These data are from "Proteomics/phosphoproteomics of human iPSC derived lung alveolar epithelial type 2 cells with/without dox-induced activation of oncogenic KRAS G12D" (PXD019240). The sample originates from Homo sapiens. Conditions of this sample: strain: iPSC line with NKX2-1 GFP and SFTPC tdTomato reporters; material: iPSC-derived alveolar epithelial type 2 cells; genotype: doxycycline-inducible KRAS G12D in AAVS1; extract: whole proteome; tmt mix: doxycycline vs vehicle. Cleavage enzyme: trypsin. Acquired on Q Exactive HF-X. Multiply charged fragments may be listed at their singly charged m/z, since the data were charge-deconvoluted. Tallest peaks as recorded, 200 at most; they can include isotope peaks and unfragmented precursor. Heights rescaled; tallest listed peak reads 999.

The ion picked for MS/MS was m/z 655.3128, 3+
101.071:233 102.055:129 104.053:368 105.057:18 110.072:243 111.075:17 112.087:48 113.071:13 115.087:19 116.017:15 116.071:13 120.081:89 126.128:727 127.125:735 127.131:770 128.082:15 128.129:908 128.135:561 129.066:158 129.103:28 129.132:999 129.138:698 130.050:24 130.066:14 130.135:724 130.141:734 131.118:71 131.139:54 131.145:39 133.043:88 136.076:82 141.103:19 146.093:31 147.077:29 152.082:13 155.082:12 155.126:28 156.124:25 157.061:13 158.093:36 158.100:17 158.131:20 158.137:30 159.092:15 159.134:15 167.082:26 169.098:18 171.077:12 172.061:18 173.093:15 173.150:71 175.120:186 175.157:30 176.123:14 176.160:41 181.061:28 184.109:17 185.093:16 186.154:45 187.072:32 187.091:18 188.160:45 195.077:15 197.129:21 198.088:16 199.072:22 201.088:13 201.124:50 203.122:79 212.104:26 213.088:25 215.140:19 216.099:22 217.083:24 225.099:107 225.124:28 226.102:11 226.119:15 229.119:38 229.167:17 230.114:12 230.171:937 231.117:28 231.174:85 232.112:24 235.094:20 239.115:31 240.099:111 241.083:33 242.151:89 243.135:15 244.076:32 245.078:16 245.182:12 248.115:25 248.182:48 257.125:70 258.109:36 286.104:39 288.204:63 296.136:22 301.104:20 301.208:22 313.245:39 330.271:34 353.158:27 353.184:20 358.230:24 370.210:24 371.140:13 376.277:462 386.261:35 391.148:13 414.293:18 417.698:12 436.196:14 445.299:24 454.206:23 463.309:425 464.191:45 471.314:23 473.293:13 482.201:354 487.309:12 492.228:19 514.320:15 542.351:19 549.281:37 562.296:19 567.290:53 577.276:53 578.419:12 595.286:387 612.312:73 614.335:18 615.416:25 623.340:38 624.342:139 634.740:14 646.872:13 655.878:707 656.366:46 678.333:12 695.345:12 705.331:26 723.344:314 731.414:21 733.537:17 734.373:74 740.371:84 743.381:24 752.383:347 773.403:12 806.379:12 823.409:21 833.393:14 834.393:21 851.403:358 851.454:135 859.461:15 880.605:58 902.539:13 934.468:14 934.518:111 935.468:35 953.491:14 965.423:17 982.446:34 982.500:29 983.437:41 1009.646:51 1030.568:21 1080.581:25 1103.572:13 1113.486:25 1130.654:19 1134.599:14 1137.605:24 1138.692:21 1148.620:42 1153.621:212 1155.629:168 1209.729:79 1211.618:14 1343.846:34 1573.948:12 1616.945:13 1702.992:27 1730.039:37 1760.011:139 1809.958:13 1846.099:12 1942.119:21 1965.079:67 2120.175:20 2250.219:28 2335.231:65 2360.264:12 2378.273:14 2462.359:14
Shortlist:
1. HSAGELQQMMVEC[+57.0215]SK[+229.1629] (confident, 99%)
Modified residues: carbamidomethylation on C13 and a TMT 6/10/11-plex tag on K15
Chemical formula: C77[13C]4H135N22[15N]O27S3
Monoisotopic mass: 1962.9164 Da
Error: +0.1 ppm
Matched intensity: 73%
Bonds covered: 13 of 14
Species: Homo sapiens
Neutral mass: 1962.917 Da
Labelled peaks:
- imm. Q, 101.071
- imm. E, 102.055
- imm. M, 104.053
- imm. M 13C, 105.057
- imm. H, 110.072
- imm. H 13C, 111.075
- tag reporter, 126.128
- tag reporter, 127.125
- tag reporter, 127.131
- tag reporter, 128.129
- tag reporter, 128.135
- internal-AG, 129.066
- tag reporter, 129.132
- tag reporter, 129.138
- tag reporter, 130.135
- tag reporter, 130.141
- tag reporter, 131.139
- tag reporter, 131.145
- imm. C(cam), 133.043
- internal-GE, 187.072
- internal-SAG-18, 198.088
- internal-VE-28, 201.124
- internal-MV-28, 203.122
- internal-EL-28, 215.140
- internal-SAG, 216.099
- b2, 225.099
- internal-EL-18, 225.124
- b2 13C, 226.102
- internal-VE, 229.119
- whole tag, 230.171
- internal-MV, 231.117
- whole tag 13C, 231.174
- internal-AGE-18, 240.099
- internal-LQ, 242.151
- internal-EL, 243.135
- internal-QQ, 257.125
- internal-AGE, 258.109
- b3, 296.136
- b4, 353.158
- internal-LQQ, 370.210
- y1, 376.277
- internal-QMM, 391.148
- y2-18, 445.299
- a5, 454.206
- y2, 463.309
- b5-18, 464.191
- b5, 482.201
- a6, 567.290
- b6-18, 577.276
- b6, 595.286
- y3, 623.340
- a7, 695.345
- b7-18, 705.331
- b7, 723.344
- y4-18, 734.373
- y4, 752.383
- a8, 823.409
- b8-18, 833.393
- b8, 851.403
- y5, 851.454
- b9-17, 965.423
- b9, 982.446
- y6, 982.500
- b10, 1113.486